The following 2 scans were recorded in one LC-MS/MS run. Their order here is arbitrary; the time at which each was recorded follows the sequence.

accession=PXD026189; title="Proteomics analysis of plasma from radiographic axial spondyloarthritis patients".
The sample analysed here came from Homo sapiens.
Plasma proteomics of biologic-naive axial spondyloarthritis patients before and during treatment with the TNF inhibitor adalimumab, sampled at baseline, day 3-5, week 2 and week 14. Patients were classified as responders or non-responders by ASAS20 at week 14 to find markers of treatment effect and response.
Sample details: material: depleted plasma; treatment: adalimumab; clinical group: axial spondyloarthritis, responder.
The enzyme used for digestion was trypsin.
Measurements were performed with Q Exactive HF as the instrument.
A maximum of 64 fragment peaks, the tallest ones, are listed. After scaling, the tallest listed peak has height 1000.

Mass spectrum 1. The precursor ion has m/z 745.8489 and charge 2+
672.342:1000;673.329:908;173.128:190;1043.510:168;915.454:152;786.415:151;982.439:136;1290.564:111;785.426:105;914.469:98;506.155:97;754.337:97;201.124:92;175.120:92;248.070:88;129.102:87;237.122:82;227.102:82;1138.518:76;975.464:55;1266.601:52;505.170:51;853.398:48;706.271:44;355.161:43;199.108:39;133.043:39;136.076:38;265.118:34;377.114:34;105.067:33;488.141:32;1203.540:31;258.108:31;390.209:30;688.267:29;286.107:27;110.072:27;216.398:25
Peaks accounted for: 175.120 (y1), 390.209 (y3), 672.342 (y6), 785.426 (y7), 914.469 (y8), 1043.510 (y9), 1203.540 (y10), 1290.564 (y11), 201.124 (b2), 706.271 (b6), 173.128 (a2), 248.070 (internal-SC[Carbamidomethyl]), 377.114 (internal-SC[Carbamidomethyl]Q[Deamidated]), 506.155 (internal-SC[Carbamidomethyl]Q[Deamidated]E), 133.043 (imm(C(cam)))
Rank 1: SISC[Carbamidomethyl]Q[Deamidated]EIPGQQSR
ID confidence: strong, 90%
Recorded at 32.8 min

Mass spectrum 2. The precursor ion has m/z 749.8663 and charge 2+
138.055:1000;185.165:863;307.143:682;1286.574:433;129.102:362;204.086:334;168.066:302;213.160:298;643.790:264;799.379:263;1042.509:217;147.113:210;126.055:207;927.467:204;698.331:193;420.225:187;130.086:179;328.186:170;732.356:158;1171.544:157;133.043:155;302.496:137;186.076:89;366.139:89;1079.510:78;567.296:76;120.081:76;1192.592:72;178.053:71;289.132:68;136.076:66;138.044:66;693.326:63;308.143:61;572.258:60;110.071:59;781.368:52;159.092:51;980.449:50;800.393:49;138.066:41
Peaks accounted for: 147.113 (y1), 307.143 (y2), 420.225 (y3), 567.296 (y4), 698.331 (y5), 799.379 (y6), 927.467 (y7), 1042.509 (y8), 1171.544 (y9), 1286.574 (y10), 643.790 (y10++), 693.326 (y11++), 213.160 (b2), 328.186 (b3), 572.258 (b5), 1079.510 (b9), 1192.592 (b10), 129.102 (y1-H2O), 130.086 (y1-NH3), 289.132 (y2-H2O), 781.368 (y6-H2O), 185.165 (a2), 120.081 (imm(F)), 133.043 (imm(C(cam)))
Rank 1: LVDQ[Deamidated]DKTMFIC[Carbamidomethyl]K
ID confidence: very strong, 99%
Recorded at 43.4 min